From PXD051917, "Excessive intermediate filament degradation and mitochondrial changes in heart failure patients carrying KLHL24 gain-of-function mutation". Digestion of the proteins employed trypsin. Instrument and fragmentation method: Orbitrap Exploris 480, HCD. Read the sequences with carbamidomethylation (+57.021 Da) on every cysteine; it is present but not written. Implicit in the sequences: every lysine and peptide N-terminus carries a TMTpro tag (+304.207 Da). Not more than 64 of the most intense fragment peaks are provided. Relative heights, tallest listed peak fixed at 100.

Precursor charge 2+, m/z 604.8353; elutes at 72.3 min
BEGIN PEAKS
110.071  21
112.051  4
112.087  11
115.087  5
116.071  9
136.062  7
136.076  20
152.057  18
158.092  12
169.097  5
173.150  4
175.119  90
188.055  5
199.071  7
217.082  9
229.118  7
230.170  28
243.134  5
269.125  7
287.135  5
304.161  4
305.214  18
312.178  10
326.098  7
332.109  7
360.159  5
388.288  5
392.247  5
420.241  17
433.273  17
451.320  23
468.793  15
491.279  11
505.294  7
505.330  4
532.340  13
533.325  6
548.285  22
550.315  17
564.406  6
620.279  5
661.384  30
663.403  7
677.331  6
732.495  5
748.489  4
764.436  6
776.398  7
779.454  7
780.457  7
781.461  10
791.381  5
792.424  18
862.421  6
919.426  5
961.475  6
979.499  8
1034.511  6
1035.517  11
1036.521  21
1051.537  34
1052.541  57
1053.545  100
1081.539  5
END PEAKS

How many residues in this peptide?
It has 7 residues.

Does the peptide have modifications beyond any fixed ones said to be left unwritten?
Negative.

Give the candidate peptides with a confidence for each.
QVEMLER
Conf.: firm, 99%

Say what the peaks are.
| m/z | ion |
|---|---|
| 175.119 | y(1) |
| 304.161 | y(2) |
| 548.285 | y(4) |
| 677.331 | y(5) |
| 776.398 | y(6) |
| 433.273 | b(1) |
| 532.340 | b(2) |
| 661.384 | b(3) |
| 792.424 | b(4) |
| 158.092 | y(1)-NH3 |
| 287.135 | y(2)-NH3 |
| 360.159 | int. VEM |
| 112.087 | immonium R-NH3 |
| 305.214 | cleaved tag |

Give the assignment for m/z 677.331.
Identity of m/z 677.331: y(5) - the last 5 residues (EMLER), charge 1+.

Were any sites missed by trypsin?
Missed cleavages: none.